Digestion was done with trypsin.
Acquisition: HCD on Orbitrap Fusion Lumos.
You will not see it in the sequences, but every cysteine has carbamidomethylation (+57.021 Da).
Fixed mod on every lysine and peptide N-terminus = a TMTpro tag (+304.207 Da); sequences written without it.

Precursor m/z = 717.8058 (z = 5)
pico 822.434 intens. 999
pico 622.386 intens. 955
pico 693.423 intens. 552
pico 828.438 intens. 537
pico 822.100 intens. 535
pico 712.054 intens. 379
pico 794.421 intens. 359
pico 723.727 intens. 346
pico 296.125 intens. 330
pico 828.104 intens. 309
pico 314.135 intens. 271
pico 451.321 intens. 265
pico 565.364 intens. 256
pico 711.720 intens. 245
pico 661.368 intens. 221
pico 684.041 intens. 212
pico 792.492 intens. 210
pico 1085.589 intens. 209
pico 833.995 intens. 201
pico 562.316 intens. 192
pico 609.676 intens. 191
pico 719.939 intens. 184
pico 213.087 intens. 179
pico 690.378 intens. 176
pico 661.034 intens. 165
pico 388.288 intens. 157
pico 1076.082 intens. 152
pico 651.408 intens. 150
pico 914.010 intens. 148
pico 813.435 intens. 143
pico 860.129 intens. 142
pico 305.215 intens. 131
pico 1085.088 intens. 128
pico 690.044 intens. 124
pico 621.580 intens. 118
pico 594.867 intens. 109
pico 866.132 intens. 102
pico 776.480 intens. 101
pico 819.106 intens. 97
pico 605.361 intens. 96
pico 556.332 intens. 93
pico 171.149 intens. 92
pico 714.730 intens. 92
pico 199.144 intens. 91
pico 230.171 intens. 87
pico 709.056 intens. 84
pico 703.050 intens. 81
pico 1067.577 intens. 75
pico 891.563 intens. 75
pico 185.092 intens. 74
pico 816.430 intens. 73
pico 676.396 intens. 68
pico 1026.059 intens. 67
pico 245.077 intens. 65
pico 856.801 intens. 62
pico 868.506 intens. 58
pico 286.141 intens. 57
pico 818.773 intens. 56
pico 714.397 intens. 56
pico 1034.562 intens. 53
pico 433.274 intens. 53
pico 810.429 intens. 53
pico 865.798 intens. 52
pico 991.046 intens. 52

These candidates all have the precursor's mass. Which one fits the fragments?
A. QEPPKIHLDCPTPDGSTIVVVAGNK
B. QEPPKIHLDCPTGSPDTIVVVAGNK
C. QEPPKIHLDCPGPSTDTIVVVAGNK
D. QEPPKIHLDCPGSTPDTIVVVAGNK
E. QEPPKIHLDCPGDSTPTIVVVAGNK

QEPPKIHLDCPGSTPDTIVVVAGNK, labeled D.

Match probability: 0.99
Labelled peaks:
internal VV-CO 171.149
internal PD-CO 185.092
internal VV 199.144
internal PD 213.087
internal STP 286.141
internal TPD-H2O 296.125
whole tag 305.215
internal TPD 314.135
b1 433.274
y1 451.321
b9^3+ 556.332
b2 562.316
y2 565.364
b5^2+ 594.867
y3-NH3 605.361
b10^3+ 609.676
y3 622.386
b6^2+ 651.408
b12^3+ 661.034
b12^3+ M+1 661.368
y4-NH3 676.396
b13^3+ 690.044
b13^3+ M+1 690.378
y4 693.423
p-NH3^5+ 714.397
b7^2+ 719.939
b14^3+ 723.727
b8^2+ 776.480
y5 792.492
b16^3+ 794.421
b17^3+ 828.104
b17^3+ M+1 828.438
b9^2+ 833.995
b18^3+ 865.798
b18^3+ M+1 866.132
y6 891.563
b10^2+ 914.010
b12^2+ 991.046
b13-NH3^2+ 1026.059
b13^2+ 1034.562
b14-H2O^2+ 1076.082
b14^2+ 1085.088
b14^2+ M+1 1085.589